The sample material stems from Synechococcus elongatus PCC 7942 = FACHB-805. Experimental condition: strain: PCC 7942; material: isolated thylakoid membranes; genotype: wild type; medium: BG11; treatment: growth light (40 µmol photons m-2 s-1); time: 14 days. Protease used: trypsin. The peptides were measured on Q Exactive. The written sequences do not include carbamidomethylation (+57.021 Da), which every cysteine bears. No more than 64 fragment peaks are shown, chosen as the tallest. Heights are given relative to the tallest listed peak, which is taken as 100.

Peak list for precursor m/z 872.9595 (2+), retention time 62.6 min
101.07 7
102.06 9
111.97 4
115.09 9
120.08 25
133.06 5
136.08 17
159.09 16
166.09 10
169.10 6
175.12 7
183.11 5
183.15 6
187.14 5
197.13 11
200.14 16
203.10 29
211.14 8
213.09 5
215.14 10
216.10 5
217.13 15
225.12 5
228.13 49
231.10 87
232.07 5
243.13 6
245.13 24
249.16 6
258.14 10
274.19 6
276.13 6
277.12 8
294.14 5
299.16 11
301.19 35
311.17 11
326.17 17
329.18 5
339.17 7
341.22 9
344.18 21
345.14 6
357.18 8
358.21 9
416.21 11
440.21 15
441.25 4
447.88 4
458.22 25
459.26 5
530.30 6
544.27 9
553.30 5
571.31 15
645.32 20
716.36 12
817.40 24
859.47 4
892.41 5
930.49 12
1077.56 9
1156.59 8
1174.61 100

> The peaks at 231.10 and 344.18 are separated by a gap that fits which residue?
The difference is 113.08, which corresponds to leucine or isoleucine (L/I), residue mass 113.08.

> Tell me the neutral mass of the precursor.
First m/z − 1.00728, then × 2: 1743.904 Da.

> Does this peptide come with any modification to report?
No, nothing to report.

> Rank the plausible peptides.
TEINLPFITATQDGPK
Confidence: confident

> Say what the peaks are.
mz,ion
101.07,imm Q
102.06,imm E
120.08,imm F
183.15,internal-LP-CO
187.14,internal-IT-CO
197.13,internal-IT-H2O
200.14,internal-IN-CO
203.10,a2
211.14,internal-LP
213.09,b2-H2O
215.14,internal-IT
217.13,internal-PF-CO
225.12,internal-EI-H2O
228.13,internal-IN
231.10,b2
243.13,internal-EI
245.13,internal-PF
301.19,y3
326.17,b3-H2O
339.17,internal-EIN-H2O
341.22,internal-INL
344.18,b3
345.14,internal-TQD
357.18,internal-EIN
358.21,internal-LPF
416.21,y4
440.21,b4-H2O
458.22,b4
459.26,internal-PFIT
530.30,internal-PFITA
544.27,y5
553.30,b5-H2O
571.31,b5
645.32,y6
716.36,y7
817.40,y8
930.49,y9
1077.56,y10
1156.59,y11-H2O
1174.61,y11

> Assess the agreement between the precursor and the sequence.
From the calculated m/z, 872.9594, an error of +0.1 ppm follows.

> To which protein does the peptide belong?
Chaperone protein dnaK2 (dnaK2, P50021), residues 273 to 288 (shared; other genes: 2).